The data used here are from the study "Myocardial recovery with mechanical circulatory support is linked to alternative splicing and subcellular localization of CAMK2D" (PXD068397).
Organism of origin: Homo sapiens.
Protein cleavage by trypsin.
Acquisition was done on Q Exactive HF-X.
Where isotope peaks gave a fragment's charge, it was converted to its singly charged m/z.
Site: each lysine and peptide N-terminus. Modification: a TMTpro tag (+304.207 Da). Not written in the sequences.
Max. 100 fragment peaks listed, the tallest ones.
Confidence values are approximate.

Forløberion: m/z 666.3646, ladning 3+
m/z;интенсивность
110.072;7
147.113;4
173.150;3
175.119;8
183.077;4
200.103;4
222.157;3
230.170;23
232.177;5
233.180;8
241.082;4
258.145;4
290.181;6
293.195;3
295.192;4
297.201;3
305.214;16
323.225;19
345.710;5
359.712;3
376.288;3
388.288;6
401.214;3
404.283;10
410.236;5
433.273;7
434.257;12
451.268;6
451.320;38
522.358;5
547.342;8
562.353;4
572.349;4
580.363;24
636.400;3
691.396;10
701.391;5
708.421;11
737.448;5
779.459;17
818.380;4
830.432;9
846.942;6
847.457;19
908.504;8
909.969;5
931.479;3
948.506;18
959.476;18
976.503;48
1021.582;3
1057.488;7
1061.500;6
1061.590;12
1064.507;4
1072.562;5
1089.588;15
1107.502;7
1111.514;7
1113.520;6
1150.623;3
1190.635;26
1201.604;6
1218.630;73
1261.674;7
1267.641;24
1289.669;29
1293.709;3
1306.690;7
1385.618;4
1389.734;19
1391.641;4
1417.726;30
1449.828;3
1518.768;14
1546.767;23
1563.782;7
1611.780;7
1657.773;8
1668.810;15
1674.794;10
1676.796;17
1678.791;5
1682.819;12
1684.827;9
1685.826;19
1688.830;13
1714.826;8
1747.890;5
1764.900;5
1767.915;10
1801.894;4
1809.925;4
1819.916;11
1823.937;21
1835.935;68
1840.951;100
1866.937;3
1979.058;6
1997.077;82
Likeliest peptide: QREEEIEAQEK (99%)
Modifications: only the fixed ones
Monoisotopic mass: 1996.0722 Da
Error: -0.1 ppm
Intensity explained: 49%
Bonds covered: 10 of 10
From protein: DnaJ homolog subfamily C member 8 (DNAJC8, O75937)
Position in protein: 191-201
Organism: Homo sapiens
Measured neutral mass: 1996.072 Da
Order not shown by the fragments: none
Peaks accounted for: 295.192 b2²⁺, 305.214 intact tag, 345.710 y3-H2O²⁺, 359.712 b3²⁺, 433.273 b1, 451.320 y1, 562.353 y2-H2O, 572.349 b2-NH3, 580.363 y2, 691.396 y3-NH3, 701.391 b3-NH3, 708.421 y3, 779.459 y4, 830.432 b4-NH3, 847.457 b4, 908.504 y5, 948.506 a5, 959.476 b5-NH3, 976.503 b5, 1021.582 y6, 1061.590 a6, 1072.562 b6-NH3, 1089.588 b6, 1150.623 y7, 1190.635 a7, 1201.604 b7-NH3, 1218.630 b7, 1261.674 a8, 1289.669 b8, 1389.734 a9, 1417.726 b9, 1518.768 a10, 1546.767 b10, 1997.077 precursor